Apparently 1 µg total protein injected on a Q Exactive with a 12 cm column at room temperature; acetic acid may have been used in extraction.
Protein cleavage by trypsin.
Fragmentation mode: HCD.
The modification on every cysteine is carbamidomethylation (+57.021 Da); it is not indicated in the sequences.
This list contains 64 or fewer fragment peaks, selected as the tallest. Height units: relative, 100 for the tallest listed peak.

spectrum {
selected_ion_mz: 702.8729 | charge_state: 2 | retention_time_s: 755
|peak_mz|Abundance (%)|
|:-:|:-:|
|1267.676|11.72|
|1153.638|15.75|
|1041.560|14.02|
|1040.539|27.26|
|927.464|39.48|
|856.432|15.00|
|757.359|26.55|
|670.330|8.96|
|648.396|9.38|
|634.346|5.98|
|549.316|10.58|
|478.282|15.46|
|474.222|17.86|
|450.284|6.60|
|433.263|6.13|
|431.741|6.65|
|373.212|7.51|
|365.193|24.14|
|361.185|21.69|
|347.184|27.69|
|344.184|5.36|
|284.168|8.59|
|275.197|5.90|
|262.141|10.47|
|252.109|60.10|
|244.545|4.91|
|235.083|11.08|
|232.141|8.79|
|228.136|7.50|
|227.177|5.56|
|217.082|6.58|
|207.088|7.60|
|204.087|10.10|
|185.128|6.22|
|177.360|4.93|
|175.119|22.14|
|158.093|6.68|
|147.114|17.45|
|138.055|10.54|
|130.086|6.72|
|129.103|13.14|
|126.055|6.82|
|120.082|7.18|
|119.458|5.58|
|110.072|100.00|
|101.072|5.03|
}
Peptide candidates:
1) HNLIAVSGGGASGHK, probability 0.99
Elemental formula: C59H97N21O19
Theoretical neutral mass: 1403.7270 Da
Mass error: +3.0 ppm
Matched intensity: 69%
Cleavages seen: 9 of 14
Annotation: immonium H = 110.072, b2 = 252.109, y11 = 927.464, b3-18 = 347.184, y12 = 1040.539, y9 = 757.359, b3 = 365.193, y1 = 147.114, y13 = 1153.638, b4 = 478.282, y10 = 856.432, y1-18 = 129.103, y14 = 1267.676, b2-17 = 235.083, b5 = 549.316, y8 = 670.330, y2 = 284.168, NL internal = 228.136, y1-17 = 130.086, a4 = 450.284, IA internal = 185.128, y14^2 = 634.346, LI internal = 227.177